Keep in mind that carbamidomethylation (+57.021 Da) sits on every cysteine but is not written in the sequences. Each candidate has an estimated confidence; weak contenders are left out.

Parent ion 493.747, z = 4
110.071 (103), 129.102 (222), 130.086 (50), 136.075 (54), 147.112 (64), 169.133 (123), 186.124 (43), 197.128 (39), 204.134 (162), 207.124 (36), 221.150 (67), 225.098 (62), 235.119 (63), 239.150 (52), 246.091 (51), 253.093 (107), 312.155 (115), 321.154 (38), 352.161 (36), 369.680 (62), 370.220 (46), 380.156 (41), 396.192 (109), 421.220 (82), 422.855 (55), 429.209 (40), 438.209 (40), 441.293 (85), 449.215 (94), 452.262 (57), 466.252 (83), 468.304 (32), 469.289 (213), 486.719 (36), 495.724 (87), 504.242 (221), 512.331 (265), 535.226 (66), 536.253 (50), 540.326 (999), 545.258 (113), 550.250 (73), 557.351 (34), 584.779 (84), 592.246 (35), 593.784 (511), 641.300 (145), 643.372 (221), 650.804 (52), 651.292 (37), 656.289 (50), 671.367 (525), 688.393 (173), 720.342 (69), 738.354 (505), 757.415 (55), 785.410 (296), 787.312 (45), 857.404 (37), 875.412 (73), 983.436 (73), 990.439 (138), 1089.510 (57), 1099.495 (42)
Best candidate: (ac)-VRGVAM(ox)NPVDHPHGGGEGK, probable, 90%
Mods: acetylation on the N-terminus and oxidation on M6 | Formula: C82H130N28O27S | Calculated monoisotopic mass: 1970.9381 Da | Bond coverage: 10 of 18 | Precursor neutral mass: 1970.959 Da | Order not shown by the fragments: V1-M6, G14-E17
Assigned peaks:
110.071 103 immonium H
129.102 222 y1-H2O
130.086 50 y1-NH3
136.075 54 ?
147.112 64 y1
169.133 123 ?
186.124 43 y2-H2O
197.128 39 ?
204.134 162 y2
207.124 36 ?
221.150 67 ?
225.098 62 ?
235.119 63 ?
239.150 52 ?
246.091 51 ?
253.093 107 ?
312.155 115 int. PVD
321.154 38 y7(2+)
352.161 36 int. VDH
369.680 62 y8(2+)
370.220 46 ?
380.156 41 ?
396.192 109 y12(3+)
421.220 82 ?
422.855 55 ?
429.209 40 y5-H2O
438.209 40 y9(2+)
441.293 85 ?
449.215 94 int. PVDH
452.262 57 ?
466.252 83 ?
468.304 32 ?
469.289 213 ?
486.719 36 y10-H2O(2+)
495.724 87 y10(2+)
504.242 221 y6
512.331 265 ?
535.226 66 int. PHGGGE
536.253 50 y11-H2O(2+)
540.326 999 ?
545.258 113 y11(2+)
550.250 73 ?
557.351 34 ?
584.779 84 y12-H2O(2+)
592.246 35 ?
593.784 511 y12(2+)
641.300 145 y7
643.372 221 ?
650.804 52 y13(2+)
651.292 37 ?
656.289 50 ?
671.367 525 ?
688.393 173 ?
720.342 69 y8-H2O
738.354 505 y8
757.415 55 ?
785.410 296 ?
787.312 45 ?
857.404 37 y9-H2O
875.412 73 y9
983.436 73 ?
990.439 138 y10
1089.510 57 y11
1099.495 42 ?

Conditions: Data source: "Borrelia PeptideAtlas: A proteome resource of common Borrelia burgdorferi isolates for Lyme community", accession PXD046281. This one is from Borreliella burgdorferi. Sample details: run type: fraction series; strain: B31-5A4; extract: total proteome, high pH reversed-phase fractionation; fraction: fraction 1.